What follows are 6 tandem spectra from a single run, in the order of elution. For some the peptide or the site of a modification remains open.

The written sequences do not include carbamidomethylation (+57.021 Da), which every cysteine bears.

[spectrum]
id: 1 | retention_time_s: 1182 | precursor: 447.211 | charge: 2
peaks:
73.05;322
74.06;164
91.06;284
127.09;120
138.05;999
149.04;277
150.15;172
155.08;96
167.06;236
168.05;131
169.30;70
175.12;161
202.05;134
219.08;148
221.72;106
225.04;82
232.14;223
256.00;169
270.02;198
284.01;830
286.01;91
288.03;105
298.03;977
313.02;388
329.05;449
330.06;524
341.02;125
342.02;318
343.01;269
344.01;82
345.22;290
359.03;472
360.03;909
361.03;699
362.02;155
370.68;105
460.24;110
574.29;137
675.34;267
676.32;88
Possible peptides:
- AM(ox)TNDLGR: 0.90
Neutral mass: 892.407 Da | Residues whose order the peaks leave open: A1-M2
Fragment ions: 74.06 immonium T; 175.12 y1; 219.08 b2; 232.14 y2; 345.22 y3; 460.24 y4; 574.29 y5; 675.34 y6

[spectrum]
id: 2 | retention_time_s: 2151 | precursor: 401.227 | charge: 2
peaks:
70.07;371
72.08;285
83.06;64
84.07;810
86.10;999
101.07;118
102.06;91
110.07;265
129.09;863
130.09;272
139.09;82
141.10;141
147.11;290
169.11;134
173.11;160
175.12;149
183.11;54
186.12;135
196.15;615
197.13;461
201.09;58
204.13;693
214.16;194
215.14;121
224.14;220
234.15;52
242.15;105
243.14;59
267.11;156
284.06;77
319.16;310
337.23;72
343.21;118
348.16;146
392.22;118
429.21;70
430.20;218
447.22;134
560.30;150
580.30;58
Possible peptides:
- QILQDGK: 0.98
Neutral mass: 800.439 Da | Residues whose order the peaks leave open: Q1-I2
Fragment ions: 86.10 immonium L/I; 101.07 a1; 130.09 y1-17; 147.11 y1; 186.12 y2-18; 204.13 y2; 214.16 a2; 224.14 b2-18; 242.15 b2; 319.16 y3; 337.23 b3-18; 392.22 p-18^2+; 429.21 y4-18; 430.20 y4-17; 447.22 y4; 560.30 y5; 580.30 b5-18

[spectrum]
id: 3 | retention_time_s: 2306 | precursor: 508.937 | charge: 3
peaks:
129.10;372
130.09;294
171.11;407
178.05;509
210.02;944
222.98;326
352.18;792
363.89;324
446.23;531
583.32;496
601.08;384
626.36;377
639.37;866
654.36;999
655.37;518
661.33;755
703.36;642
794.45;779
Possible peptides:
- TRPVEAPAPGVM(ox)QR: 0.60
Neutral mass: 1523.789 Da
Fragment ions: 352.18 y6^2+; 583.32 b5; 626.36 a6; 654.36 b6; 703.36 y6

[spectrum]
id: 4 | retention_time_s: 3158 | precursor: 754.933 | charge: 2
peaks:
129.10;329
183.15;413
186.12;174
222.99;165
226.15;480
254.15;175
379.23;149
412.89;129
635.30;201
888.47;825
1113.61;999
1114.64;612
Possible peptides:
- GKPIPKPGVPESFR: 0.90
Neutral mass: 1507.851 Da | Residues whose order the peaks leave open: G1-K2, P3-I4, P5-K6, P7-V9, P10-R14
Fragment ions: 186.12 b2; 226.15 int(KP); 254.15 int(PGV); 379.23 b4-17; 635.30 y5; 888.47 y8; 1113.61 y10

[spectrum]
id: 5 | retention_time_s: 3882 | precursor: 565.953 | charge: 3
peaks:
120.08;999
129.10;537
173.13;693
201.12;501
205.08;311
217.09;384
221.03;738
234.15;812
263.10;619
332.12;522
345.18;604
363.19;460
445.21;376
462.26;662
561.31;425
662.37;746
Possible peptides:
- FDSILTDNGATVVESK: 0.90
Neutral mass: 1694.837 Da | Residues whose order the peaks leave open: F1-D2, S3-A10, T11-V12, S15-K16
Fragment ions: 120.08 immonium F; 129.10 y1-18; 173.13 int(SI-28); 201.12 int(SI); 234.15 y2; 263.10 b2; 332.12 b3-18; 345.18 y3-18; 363.19 y3; 445.21 b4-18; 462.26 y4; 662.37 y6

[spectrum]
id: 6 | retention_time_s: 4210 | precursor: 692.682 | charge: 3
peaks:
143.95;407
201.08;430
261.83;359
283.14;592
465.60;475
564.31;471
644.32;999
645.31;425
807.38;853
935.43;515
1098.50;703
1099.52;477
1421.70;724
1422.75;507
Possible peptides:
- EATPANAPILYQYGAFGHR: 0.90
Neutral mass: 2075.024 Da | Residues whose order the peaks leave open: E1-A2, T3-L10, Y11-Q12, G14-R19
Fragment ions: 201.08 b2; 283.14 int(PAN); 564.31 int(PANAPI); 644.32 y6; 807.38 y7; 1098.50 y9

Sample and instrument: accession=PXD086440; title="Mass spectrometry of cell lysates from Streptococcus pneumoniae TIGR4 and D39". The study's record names Streptococcus pneumoniae TIGR4 and Streptococcus pneumoniae D39. Cell lysates of Streptococcus pneumoniae strains TIGR4, a TIGR4 prp deletion mutant and D39 were fractionated by size-exclusion chromatography to identify an unknown protease. Protein bands from SDS-PAGE of the collected fractions were excised and identified by LC-MS/MS. The peptides come from proteins digested with trypsin. Data acquired on Q Exactive HF.